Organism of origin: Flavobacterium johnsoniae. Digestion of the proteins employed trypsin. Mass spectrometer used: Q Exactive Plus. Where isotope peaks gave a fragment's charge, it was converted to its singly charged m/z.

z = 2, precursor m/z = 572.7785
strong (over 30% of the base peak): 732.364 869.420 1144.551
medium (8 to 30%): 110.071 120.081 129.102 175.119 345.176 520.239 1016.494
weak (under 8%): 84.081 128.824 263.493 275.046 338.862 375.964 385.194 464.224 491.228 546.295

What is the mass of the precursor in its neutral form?
It is 1143.542 Da, since (m/z − 1.00728) × 2 gives that value.

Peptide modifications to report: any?
No, there is none to report.

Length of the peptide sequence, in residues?
Residues: 10.

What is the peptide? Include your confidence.
AGFHGEKNER
Confidence: 0.99

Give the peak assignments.
mz,ion
175.119,y1
546.295,y4
732.364,y6
869.420,y7
1016.494,y8
1144.551,p
84.081,Imm-K-NH3
110.071,Imm-H
120.081,Imm-F

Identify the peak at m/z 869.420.
You are looking at y7 at m/z 869.420, which corresponds to the last 7 residues (HGEKNER), charge 1+.